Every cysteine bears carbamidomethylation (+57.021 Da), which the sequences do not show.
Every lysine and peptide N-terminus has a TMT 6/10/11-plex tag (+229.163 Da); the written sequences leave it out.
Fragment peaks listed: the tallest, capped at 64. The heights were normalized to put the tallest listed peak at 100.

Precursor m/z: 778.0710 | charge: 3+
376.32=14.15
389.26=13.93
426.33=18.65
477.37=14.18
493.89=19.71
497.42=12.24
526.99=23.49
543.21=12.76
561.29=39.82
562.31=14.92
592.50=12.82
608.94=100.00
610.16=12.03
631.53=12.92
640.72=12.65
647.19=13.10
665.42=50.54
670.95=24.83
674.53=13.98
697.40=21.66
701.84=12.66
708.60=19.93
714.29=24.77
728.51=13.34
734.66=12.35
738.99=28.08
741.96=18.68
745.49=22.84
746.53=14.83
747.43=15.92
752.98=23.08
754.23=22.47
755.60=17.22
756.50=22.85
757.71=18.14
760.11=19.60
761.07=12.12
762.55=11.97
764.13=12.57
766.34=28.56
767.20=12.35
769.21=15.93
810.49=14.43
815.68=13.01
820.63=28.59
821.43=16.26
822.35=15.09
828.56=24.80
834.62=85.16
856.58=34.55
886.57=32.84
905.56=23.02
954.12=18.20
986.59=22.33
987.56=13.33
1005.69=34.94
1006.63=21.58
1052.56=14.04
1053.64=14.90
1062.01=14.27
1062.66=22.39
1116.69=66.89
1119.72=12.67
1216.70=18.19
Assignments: 426.33 (y(4)), 665.42 (y(7)), 828.56 (y(8)), 1119.72 (y(10)), 1216.70 (y(11)), 608.94 (y(11)^2), 738.99 (y(13)^2), 856.58 (b(6)), 1116.69 (b(8)), 752.98 (b(11)^2), 834.62 (b(12)^2), 954.12 (b(15)^2), 810.49 (y(8)-H2O), 497.42 (y(5) or b(3))
Best match: GPLPDFPYPYQYPAAPGPR (90%)
Formula: C110[13C]4H159N24[15N]O28; Monoisotopic mass: 2331.1891 Da; Precursor error: +0.9 ppm; Matched intensity: 36%; Bond coverage: 6 of 18; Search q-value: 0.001; Organism: Homo sapiens; Observed mass: 2331.191 Da; Order not fixed by the main ion series: G1-F6, P7-Y8, Y10-Q11, P13-A15, P16-R19

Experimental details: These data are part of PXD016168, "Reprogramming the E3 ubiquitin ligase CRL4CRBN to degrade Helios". Sample: Homo sapiens. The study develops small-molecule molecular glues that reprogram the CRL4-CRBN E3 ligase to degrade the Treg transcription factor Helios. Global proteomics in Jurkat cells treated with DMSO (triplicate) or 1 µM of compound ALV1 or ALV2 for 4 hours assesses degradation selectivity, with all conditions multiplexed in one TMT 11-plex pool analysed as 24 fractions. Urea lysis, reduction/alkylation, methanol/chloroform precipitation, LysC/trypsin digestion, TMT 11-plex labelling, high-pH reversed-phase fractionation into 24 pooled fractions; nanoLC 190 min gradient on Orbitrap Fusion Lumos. Recorded for this sample: run type: fraction series; strain: Jurkat; material: cells; health: T-cell acute lymphoblastic leukemia cell line; time: 4 hours; tmt channels: vehicle (DMSO) x3, ALV1 1 µM, ALV2 1 µM; fraction: 16. Protease for the digest: trypsin. Spectra from Orbitrap Fusion Lumos, fragmentation method CID. Fragment masses are of low resolution, good to about 0.5 m/z.